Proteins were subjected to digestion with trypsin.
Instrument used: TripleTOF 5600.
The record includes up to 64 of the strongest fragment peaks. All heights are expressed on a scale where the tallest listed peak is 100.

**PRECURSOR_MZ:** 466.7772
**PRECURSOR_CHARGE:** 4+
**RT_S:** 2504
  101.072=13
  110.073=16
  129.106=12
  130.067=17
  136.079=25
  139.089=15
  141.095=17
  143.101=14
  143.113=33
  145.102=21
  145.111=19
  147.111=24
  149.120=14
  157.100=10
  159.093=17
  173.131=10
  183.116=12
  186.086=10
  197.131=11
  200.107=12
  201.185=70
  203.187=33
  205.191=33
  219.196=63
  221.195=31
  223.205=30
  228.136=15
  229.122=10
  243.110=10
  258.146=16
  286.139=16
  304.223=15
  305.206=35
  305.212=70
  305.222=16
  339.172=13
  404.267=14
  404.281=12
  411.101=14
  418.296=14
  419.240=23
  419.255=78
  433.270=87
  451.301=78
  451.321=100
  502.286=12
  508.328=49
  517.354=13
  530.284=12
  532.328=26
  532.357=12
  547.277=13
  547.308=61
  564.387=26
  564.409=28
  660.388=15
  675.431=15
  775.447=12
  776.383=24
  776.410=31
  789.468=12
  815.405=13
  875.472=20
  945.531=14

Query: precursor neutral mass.
1863.080 Da [(m/z − 1.00728) × 4].

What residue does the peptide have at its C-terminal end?
K (lysine).

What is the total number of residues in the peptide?
Residues: 11.

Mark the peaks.
y1 = 451.321, b1 = 433.270, tag ion = 305.212, b2 = 547.308, y6-NH3(2+) = 508.328, y2 = 564.409, internal LDG = 286.139, b3 = 660.388, y3-NH3 = 675.431, b6 = 945.531, imm. Q = 101.072, b5-NH3 = 815.405, y4-NH3 = 789.468, b2-NH3 = 530.284

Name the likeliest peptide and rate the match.
[iTRAQ8plex]-QNLDGLLNQLK[iTRAQ8plex]
Match confidence: very high

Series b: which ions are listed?
b1, b2, b3 and b6.

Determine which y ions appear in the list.
y1 and y2.

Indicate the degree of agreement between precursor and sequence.
Calculated m/z: 466.7833; error: -13.0 ppm.